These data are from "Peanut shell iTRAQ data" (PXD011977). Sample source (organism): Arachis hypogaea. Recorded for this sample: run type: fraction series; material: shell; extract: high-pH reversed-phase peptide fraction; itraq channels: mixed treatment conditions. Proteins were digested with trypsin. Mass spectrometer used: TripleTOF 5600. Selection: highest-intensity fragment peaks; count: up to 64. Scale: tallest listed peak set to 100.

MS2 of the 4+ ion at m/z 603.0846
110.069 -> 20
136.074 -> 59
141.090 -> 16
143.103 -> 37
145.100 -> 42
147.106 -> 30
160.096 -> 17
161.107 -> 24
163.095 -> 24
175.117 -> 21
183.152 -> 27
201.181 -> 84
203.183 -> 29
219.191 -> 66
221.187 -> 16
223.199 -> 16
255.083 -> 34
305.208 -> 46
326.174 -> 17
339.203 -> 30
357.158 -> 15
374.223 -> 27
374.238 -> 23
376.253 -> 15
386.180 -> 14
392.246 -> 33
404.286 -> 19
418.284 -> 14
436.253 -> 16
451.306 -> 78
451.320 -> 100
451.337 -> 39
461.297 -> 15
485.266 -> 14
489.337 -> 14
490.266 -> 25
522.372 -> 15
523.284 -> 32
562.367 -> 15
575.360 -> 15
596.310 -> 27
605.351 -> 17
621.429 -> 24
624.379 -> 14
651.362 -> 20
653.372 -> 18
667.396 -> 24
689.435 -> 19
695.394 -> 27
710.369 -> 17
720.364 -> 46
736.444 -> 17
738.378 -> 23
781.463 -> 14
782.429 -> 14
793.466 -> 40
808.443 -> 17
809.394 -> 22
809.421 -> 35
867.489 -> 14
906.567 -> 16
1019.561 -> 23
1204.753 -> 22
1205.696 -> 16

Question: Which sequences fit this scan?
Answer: (itraq8)-SMQSAPIQEQVLGDGLK(itraq8)
Match confidence: 99%

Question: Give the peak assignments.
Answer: int PIQ at 339.203; b1 at 392.246; y1 at 451.320; b2 at 523.284; int PIQEQ at 596.310; y3 at 621.429; b4-H2O at 720.364; y4 at 736.444; b4 at 738.378; y5 at 793.466; b5 at 809.421; y6 at 906.567; b7 at 1019.561

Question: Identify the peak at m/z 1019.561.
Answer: Peak at m/z 1019.561, assigned b7: the first 7 residues (SMQSAPI), charge 1+.

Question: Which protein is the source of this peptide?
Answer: Auxin transport protein BIG (Ahy_Scaffold8g108391, A0A444WN27), residues 2332 to 2348; number of other genes with the same peptide: 1.

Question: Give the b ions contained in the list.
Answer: b1, b2, b4, b5 and b7.